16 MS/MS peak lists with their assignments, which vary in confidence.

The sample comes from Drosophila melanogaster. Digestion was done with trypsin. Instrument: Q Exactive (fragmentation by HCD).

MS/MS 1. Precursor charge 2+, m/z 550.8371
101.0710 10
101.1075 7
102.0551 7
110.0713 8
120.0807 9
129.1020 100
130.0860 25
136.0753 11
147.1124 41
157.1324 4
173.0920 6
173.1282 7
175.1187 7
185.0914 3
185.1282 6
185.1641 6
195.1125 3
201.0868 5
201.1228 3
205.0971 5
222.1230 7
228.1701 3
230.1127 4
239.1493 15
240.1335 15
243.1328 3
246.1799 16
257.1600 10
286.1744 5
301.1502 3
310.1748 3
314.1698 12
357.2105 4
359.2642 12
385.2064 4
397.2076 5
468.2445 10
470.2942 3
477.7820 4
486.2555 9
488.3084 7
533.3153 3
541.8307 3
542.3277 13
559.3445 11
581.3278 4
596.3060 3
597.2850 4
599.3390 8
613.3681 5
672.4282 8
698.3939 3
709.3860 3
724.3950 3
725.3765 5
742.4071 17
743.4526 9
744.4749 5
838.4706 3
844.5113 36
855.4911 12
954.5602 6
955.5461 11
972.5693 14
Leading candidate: TAVVNKEIVK
Confidence: fairly confident, 90%
Not ruled out: -
Peak assignments:
immonium K 101.1075
immonium E 102.0551
y1-H2O 129.1020
y1-NH3 130.0860
y1 147.1124
b2 173.0920
y2-H2O 228.1701
y2 246.1799
y6-NH3^2 357.2105
y3 359.2642
b5-NH3 468.2445
y4-H2O 470.2942
b9^2 477.7820
y4 488.3084
parent-H2O^2 541.8307
parent-NH3^2 542.3277
b6 613.3681
b7-H2O 724.3950
b7-NH3 725.3765
b7 742.4071
b8-NH3 838.4706
b8 855.4911
b9 954.5602

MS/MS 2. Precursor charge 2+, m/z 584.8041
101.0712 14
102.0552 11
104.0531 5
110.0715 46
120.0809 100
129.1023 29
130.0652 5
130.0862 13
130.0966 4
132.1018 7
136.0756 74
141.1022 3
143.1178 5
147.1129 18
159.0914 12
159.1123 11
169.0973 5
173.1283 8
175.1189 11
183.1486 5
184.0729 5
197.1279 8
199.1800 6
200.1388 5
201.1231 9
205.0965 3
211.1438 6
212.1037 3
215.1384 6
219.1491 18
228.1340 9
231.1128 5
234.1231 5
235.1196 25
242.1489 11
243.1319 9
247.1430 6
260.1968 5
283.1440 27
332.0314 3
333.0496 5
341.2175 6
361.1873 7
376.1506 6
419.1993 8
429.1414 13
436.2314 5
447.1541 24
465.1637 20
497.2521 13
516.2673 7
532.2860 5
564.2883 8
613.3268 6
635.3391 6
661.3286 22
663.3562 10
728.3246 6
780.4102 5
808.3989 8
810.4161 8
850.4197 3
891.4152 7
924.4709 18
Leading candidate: RFDLEFTQL
Confidence: leaning, 70%
Not ruled out: -
Peak assignments:
immonium Q 101.0712
immonium E 102.0552
immonium F 120.0809
y1 132.1018
y2-H2O 242.1489
y2-NH3 243.1319
b3 419.1993
b4 532.2860
b5 661.3286
b6 808.3989

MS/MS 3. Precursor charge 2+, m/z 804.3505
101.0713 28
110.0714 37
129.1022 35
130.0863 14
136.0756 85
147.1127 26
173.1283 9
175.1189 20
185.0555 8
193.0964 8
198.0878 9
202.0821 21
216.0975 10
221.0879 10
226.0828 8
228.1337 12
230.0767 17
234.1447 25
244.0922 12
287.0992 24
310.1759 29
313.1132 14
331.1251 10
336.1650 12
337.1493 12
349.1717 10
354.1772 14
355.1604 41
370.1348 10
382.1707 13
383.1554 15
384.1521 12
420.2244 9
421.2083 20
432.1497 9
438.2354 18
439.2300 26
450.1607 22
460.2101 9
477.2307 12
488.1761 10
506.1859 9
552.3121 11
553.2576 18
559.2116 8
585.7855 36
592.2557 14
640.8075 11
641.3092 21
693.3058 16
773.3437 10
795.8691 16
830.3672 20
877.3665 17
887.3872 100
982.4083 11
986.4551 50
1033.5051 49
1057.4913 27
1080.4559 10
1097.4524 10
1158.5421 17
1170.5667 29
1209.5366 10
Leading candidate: YGNN[Deamidated]TAVGGGYDQYK
Confidence: tentative, 60%
Not ruled out: YGN[Deamidated]NTAVGGGYDQYK, tentative, 40%
Same sequence; the site is what is uncertain.
Peak assignments, assuming the first:
immonium Q 101.0713
y1-H2O 129.1022
y1-NH3 130.0863
immonium Y 136.0756
y1 147.1127
a2 193.0964
b2 221.0879
internal AVG 228.1337
internal GNN[Deamidated] 287.0992
y2 310.1759
internal NN[Deamidated]T-H2O 313.1132
internal NN[Deamidated]T 331.1251
y3-H2O 420.2244
y3-NH3 421.2083
b4-H2O 432.1497
y3 438.2354
b4 450.1607
y4 553.2576
y6 773.3437
y7 830.3672
y8 887.3872
y9 986.4551
y10 1057.4913
y11 1158.5421

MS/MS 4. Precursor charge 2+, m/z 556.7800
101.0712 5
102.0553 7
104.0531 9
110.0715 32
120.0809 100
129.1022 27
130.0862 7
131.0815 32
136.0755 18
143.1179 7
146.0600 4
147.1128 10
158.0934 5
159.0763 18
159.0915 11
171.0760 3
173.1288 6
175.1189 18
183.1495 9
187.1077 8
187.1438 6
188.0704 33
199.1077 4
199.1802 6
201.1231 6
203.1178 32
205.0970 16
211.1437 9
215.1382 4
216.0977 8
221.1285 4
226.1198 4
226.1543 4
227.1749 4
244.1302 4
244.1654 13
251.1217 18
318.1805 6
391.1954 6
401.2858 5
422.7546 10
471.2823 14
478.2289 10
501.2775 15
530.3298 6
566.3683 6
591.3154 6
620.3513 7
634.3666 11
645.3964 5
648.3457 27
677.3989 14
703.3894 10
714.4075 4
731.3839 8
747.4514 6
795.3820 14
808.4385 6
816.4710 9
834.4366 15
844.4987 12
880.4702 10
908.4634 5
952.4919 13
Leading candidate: RATTAFM[Oxidation]LW
Confidence: tentative, 55%
Not ruled out: -
Peak assignments:
immonium M 104.0531
immonium F 120.0809
immonium W 159.0915
y1 205.0970
y2 318.1805
b5 501.2775
a6 620.3513
b6 648.3457
b7-CH4SO 731.3839
b7 795.3820
a8 880.4702
b8 908.4634

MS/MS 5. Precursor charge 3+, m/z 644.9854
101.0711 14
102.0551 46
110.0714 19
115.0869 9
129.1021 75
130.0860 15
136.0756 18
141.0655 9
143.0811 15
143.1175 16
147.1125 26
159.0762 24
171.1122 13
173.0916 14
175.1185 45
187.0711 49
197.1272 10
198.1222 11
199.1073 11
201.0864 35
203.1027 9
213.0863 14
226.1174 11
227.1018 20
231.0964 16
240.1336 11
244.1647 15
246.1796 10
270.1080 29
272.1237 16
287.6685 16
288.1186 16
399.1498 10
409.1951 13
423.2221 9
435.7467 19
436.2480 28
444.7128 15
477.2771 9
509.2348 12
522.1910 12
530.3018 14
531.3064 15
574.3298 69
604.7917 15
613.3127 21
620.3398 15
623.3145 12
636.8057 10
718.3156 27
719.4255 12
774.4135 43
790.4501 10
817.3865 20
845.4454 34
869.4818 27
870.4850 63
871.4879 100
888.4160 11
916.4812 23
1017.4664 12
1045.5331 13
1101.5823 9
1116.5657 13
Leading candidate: KS[Phospho]PEPVVAEAAEAPSSKR
Confidence: fairly confident, 90%
Not ruled out: -
Peak assignments:
immonium E 102.0551
y1 175.1185
b2-H3PO4 198.1222
internal AEA 272.1237
y5^2 287.6685
b7^2 409.1951
y8^2 423.2221
b8^2 444.7128
y4 477.2771
b9^2 509.2348
b4 522.1910
y5 574.3298
b6-H3PO4 620.3398
b6 718.3156
y7 774.4135
b8-H3PO4 790.4501
b7 817.3865
y8 845.4454
b8 888.4160
y9 916.4812
b9 1017.4664
y10 1045.5331
y11 1116.5657

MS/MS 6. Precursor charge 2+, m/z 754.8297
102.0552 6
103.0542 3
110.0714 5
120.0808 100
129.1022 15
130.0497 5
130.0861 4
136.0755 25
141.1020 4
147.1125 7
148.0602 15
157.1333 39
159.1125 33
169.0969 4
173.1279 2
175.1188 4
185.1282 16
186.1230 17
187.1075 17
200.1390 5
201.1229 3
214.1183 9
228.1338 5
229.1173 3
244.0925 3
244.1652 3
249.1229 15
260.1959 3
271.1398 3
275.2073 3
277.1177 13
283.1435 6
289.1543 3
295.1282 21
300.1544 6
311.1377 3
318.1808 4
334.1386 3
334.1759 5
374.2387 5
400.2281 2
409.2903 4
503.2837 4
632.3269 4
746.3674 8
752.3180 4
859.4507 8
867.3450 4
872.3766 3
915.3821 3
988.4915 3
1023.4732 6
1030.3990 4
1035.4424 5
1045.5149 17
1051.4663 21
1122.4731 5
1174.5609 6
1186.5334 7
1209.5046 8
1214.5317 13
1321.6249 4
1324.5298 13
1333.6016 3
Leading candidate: ALDSSYREEYFE
Confidence: confident, 99%
Not ruled out: -
Peak assignments:
immonium E 102.0552
immonium F 120.0808
y1-H2O 130.0497
immonium Y 136.0755
y1 148.0602
a2 157.1333
b2 185.1282
internal LD-CO 201.1229
internal LD 229.1173
y2-H2O 277.1177
internal YF-CO 283.1435
y2 295.1282
b3 300.1544
internal YF 311.1377
y6 872.3766
a9 1023.4732
y7 1035.4424
b9 1051.4663
y8 1122.4731
a10 1186.5334
y9 1209.5046
b10 1214.5317
y10 1324.5298

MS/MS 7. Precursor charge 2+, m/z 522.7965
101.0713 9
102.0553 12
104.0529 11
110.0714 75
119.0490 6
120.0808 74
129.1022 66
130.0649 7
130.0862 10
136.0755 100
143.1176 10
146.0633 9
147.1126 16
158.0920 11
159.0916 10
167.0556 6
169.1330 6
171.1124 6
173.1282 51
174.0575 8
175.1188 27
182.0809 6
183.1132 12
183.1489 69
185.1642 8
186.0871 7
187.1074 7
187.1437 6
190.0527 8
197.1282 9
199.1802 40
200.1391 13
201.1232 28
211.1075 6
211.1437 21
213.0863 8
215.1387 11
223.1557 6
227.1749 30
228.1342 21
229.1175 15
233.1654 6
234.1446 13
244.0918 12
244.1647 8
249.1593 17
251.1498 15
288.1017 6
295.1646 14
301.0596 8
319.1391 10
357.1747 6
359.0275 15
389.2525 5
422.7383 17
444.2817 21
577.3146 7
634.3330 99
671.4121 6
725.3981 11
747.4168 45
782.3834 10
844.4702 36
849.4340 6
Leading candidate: SIPLGGMLTR
Confidence: confident, 99%
Not ruled out: -
Peak assignments:
immonium M 104.0529
y1-NH3 158.0920
a2 173.1282
y1 175.1188
b2-H2O 183.1132
b2 201.1232
internal LGG 228.1342
y3 389.2525
y8^2 422.7383
y5 577.3146
y6 634.3330
y7 747.4168
y8 844.4702

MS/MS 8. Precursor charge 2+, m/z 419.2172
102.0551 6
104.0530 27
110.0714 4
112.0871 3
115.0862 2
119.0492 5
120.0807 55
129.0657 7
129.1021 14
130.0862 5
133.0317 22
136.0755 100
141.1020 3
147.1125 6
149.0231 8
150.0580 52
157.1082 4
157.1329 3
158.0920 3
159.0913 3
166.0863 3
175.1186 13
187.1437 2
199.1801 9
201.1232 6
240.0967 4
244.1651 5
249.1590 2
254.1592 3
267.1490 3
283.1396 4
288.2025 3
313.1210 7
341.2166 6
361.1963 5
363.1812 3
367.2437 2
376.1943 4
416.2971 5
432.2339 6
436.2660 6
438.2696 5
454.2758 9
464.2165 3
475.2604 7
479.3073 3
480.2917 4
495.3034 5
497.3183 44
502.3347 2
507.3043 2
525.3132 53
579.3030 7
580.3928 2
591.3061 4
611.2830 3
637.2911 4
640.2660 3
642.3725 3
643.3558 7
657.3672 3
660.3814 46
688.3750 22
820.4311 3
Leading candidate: RPLSAYM
Confidence: fairly confident, 95%
Not ruled out: -
Peak assignments:
immonium M 104.0530
immonium R-NH3 112.0871
immonium Y 136.0755
y1 150.0580
internal LS 201.1232
b2 254.1592
y2 313.1210
b3 367.2437
b4-H2O 436.2660
b4 454.2758
a5 497.3183
b5-H2O 507.3043
b5 525.3132
a6 660.3814
b6 688.3750

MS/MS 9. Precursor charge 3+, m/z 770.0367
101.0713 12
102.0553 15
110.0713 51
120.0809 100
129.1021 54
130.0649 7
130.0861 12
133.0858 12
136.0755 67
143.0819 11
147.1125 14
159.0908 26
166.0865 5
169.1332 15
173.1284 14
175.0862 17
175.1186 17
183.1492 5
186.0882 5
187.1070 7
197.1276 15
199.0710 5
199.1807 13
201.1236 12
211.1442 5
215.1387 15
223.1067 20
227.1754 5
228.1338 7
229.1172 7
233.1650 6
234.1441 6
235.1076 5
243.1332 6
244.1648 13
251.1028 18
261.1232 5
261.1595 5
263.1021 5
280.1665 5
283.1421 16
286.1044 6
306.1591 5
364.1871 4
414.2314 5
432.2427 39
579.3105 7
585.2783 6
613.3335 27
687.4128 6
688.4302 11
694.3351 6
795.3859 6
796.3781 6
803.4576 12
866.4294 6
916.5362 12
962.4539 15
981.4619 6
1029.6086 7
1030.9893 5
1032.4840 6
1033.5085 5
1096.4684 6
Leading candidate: KVFQALM[Oxidation]ETFDDATDFPTSK via the M+1 peak
Confidence: confident, 99%
Not ruled out: -
Peak assignments:
immonium Q 101.0713
immonium E 102.0553
immonium F 120.0809
y1-H2O 129.1021
y1-NH3 130.0861
y1 147.1125
b2-NH3 211.1442
y2 234.1441
y4-H2O 414.2314
y4 432.2427
y5 579.3105
b6 687.4128
y6 694.3351
y7 795.3859
y8 866.4294
y9 981.4619
y10 1096.4684

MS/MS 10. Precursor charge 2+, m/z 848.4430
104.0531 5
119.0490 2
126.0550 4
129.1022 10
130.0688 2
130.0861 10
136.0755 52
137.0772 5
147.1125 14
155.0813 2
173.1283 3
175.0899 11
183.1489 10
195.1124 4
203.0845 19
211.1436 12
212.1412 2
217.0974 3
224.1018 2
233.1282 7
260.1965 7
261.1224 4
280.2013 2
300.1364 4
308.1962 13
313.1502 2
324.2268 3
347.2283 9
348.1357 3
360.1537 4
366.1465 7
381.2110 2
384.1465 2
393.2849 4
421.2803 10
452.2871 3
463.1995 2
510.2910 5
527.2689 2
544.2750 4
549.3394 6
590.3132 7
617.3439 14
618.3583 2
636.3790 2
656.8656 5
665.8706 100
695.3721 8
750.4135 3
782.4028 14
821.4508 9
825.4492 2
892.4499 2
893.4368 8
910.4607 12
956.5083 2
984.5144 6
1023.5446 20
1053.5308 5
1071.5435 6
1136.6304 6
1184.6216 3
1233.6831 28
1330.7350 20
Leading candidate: MAYPPIIQSGGAYSLK
Confidence: confident, 99%
Not ruled out: -
Peak assignments:
immonium M 104.0531
y1-H2O 129.1022
y1-NH3 130.0861
immonium Y 136.0755
immonium Y iso1 137.0772
y1 147.1125
a2 175.0899
internal PI-CO 183.1489
internal PP 195.1124
b2 203.0845
internal PI 211.1436
internal YP-CO 233.1282
y2 260.1965
internal YP 261.1224
internal PPI 308.1962
internal PII 324.2268
y3 347.2283
b3-H2O 348.1357
b3 366.1465
internal PPII 421.2803
internal PIIQ 452.2871
b4 463.1995
y4 510.2910
internal PPIIQ 549.3394
y12^2 617.3439
y13-H2O^2 656.8656
y13^2 665.8706
y7 695.3721
y8 782.4028
y9-H2O 892.4499
y9-NH3 893.4368
y9 910.4607
y10 1023.5446
y11 1136.6304
y12 1233.6831
y13 1330.7350

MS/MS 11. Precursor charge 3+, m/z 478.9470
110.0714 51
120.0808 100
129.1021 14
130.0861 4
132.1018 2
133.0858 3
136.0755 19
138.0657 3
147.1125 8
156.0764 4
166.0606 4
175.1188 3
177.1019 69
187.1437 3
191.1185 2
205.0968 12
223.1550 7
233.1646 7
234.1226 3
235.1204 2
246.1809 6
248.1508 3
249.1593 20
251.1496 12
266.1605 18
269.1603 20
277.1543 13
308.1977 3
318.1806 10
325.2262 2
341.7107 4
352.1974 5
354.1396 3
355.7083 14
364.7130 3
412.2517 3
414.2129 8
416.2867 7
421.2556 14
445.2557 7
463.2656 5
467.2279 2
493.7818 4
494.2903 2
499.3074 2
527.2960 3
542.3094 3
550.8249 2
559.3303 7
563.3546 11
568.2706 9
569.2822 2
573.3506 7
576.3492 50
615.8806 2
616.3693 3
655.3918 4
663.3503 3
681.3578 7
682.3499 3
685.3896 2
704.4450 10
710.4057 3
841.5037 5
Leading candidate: GFIYIHKPPLHI
Confidence: confident, 99%
Not ruled out: -
Peak assignments:
immonium H 110.0714
immonium F 120.0808
y1 132.1018
immonium Y 136.0755
a2 177.1019
b2 205.0968
internal IY-CO 249.1593
y2-H2O 251.1496
internal HK 266.1605
y2 269.1603
internal IY 277.1543
internal PPL 308.1977
b3 318.1806
internal YIH 414.2129
y7^2 421.2556
internal PPLH 445.2557
b9^2 527.2960
internal YIHK 542.3094
y9^2 559.3303
y5 576.3492
y6 704.4450
y7 841.5037

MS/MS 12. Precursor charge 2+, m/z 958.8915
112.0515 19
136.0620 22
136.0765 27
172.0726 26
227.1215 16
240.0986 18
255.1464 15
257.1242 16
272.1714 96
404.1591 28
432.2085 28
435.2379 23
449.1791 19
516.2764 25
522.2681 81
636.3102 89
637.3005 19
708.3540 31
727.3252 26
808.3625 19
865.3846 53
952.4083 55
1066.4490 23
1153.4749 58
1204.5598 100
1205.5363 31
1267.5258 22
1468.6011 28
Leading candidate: GGGNYSNNSNSGGN[Deamidated]NSYPR
Confidence: tentative, 55%
Not ruled out: GGGNYSNNSNSGGNN[Deamidated]SYPR, tentative, 40%
Same sequence; the site is what is uncertain.
Peak assignments, assuming the first:
immonium Y 136.0765
b3 172.0726
y2-NH3 255.1464
y2 272.1714
y3 435.2379
b5 449.1791
y4 522.2681
y5 636.3102
y7 808.3625
y8 865.3846
y9 952.4083
y10 1066.4490
y11 1153.4749
y12 1267.5258
y14 1468.6011

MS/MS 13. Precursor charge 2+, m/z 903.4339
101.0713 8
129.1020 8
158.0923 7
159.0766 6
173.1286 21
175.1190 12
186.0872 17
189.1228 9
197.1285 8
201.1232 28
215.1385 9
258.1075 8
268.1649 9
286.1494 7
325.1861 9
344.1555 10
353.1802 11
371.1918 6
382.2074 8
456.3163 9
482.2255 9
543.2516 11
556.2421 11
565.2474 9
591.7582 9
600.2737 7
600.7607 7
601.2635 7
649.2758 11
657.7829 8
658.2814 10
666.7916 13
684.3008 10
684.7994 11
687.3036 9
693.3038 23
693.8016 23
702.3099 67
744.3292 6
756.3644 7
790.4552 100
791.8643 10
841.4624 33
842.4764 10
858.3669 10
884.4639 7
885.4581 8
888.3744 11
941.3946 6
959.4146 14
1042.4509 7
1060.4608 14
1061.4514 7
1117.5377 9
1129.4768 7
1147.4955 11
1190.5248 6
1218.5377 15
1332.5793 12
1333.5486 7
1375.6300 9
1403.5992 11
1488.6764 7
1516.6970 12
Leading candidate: EREQGSGNTTSANALTVA
Confidence: confident, 99%
Not ruled out: -
Peak assignments:
immonium Q 101.0713
internal QG-CO 158.0923
internal SA 159.0766
internal TV-CO 173.1286
internal QG 186.0872
y2 189.1228
internal LT-H2O 197.1285
internal TV 201.1232
internal LT 215.1385
internal EQ 258.1075
b2 286.1494
internal SANA 344.1555
b4 543.2516
b11-H2O^2 565.2474
b5 600.2737
b12-H2O^2 600.7607
b12-NH3^2 601.2635
b13-H2O^2 657.7829
b13-NH3^2 658.2814
b13^2 666.7916
b6 687.3036
b14-H2O^2 693.3038
b14-NH3^2 693.8016
b14^2 702.3099
b7 744.3292
b8 858.3669
b9 959.4146
b10-H2O 1042.4509
b10 1060.4608
b11-H2O 1129.4768
b11 1147.4955
b12 1218.5377
b13 1332.5793
b14 1403.5992
b15 1516.6970

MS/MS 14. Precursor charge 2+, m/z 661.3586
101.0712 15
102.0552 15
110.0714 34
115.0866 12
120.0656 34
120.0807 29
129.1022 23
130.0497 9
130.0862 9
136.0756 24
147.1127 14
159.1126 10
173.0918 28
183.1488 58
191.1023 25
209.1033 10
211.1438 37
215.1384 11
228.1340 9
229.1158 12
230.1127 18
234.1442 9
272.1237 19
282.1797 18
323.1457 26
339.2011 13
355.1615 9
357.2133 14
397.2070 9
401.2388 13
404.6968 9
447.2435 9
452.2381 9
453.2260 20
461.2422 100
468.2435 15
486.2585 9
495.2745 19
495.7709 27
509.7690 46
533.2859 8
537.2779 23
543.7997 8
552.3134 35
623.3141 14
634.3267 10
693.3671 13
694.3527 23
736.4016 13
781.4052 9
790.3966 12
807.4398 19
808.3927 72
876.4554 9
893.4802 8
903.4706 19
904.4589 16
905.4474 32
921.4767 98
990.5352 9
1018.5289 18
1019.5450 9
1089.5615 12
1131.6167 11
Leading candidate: IN[Deamidated]GVTIHANPLAT
Confidence: fairly confident, 95%
Not ruled out: -
Peak assignments:
y1-H2O 102.0552
immonium H 110.0714
y1 120.0656
y2-H2O 173.0918
internal PL-CO 183.1488
y2 191.1023
internal HA 209.1033
internal PL 211.1438
internal TI 215.1384
b2 229.1158
internal N[Deamidated]GV 272.1237
internal PLA 282.1797
internal HAN 323.1457
y4 401.2388
b9-H2O^2 452.2381
b9^2 461.2422
b5-H2O 468.2435
b5 486.2585
b10^2 509.7690
b7 736.4016
b8 807.4398
a9 893.4802
b9-H2O 903.4706
b9-NH3 904.4589
b9 921.4767
a10 990.5352
b10 1018.5289
y10-NH3 1019.5450
b11 1131.6167

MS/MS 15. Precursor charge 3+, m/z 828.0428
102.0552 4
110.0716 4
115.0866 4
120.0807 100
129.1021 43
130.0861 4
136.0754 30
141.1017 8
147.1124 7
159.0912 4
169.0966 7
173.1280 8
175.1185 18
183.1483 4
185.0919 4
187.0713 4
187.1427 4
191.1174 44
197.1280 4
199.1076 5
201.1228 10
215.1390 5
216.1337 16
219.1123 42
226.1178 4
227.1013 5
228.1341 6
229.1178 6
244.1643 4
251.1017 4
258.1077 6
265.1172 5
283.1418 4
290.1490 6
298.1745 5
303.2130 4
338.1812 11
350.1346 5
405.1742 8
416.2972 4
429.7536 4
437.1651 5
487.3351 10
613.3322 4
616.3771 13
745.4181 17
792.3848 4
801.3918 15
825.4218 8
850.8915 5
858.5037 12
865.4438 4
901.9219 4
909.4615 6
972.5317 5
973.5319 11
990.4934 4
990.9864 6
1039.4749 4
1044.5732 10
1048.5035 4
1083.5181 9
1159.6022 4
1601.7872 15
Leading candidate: FAADYSKPES[Phospho]FDADLEEALKR
Confidence: fairly confident, 95%
Not ruled out: -
Peak assignments:
immonium E 102.0552
immonium F 120.0807
immonium Y 136.0754
y1 175.1185
internal AD 187.0713
a2 191.1174
internal PE-CO 199.1076
internal DL-CO 201.1228
internal SK 216.1337
b2 219.1123
internal PE 227.1013
internal DL 229.1178
internal YS 251.1017
internal AAD 258.1077
b3 290.1490
y2 303.2130
internal ADY 350.1346
b4 405.1742
y3 416.2972
y7^2 429.7536
internal ADYS 437.1651
y4 487.3351
y5 616.3771
y6 745.4181
y14-H3PO4^2 801.3918
y7 858.5037
y15-H3PO4^2 865.4438
y8 973.5319
y17-H3PO4^2 990.4934
y17-H3PO4^2 iso1 990.9864
y17^2 1039.4749
y9 1044.5732
y19-H3PO4^2 1083.5181
y10 1159.6022
y14-H3PO4 1601.7872

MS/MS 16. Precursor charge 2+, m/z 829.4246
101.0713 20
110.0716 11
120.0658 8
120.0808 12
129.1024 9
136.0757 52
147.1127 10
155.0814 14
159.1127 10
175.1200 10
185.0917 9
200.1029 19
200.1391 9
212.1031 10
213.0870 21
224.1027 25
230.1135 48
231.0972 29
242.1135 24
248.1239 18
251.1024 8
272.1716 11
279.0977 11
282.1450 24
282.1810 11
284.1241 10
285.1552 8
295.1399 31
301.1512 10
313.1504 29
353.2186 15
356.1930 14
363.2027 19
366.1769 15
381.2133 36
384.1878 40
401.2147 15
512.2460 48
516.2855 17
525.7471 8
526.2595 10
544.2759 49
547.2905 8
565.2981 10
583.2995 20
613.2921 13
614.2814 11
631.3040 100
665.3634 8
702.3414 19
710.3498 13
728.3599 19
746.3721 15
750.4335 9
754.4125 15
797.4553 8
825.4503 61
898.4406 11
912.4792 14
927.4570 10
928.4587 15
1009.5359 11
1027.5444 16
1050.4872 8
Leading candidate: TTPPSVYPLAPGSAAQT
Confidence: fairly confident, 90%
Not ruled out: -
Peak assignments:
immonium Q 101.0713
y1 120.0658
immonium Y 136.0757
b2-H2O 185.0917
internal PGS-H2O 224.1027
y2-H2O 230.1135
y2-NH3 231.0972
internal PGS 242.1135
y2 248.1239
b3-H2O 282.1450
internal PLA 282.1810
y3-H2O 301.1512
internal APGS 313.1504
internal PPSV 381.2133
internal PGSAA 384.1878
internal PGSAAQ 512.2460
internal PPSVY 544.2759
b6-H2O 565.2981
y7-H2O 613.2921
y7-NH3 614.2814
y7 631.3040
y8 702.3414
b7-H2O 728.3599
b7 746.3721
y10 912.4792
b10-H2O 1009.5359
b10 1027.5444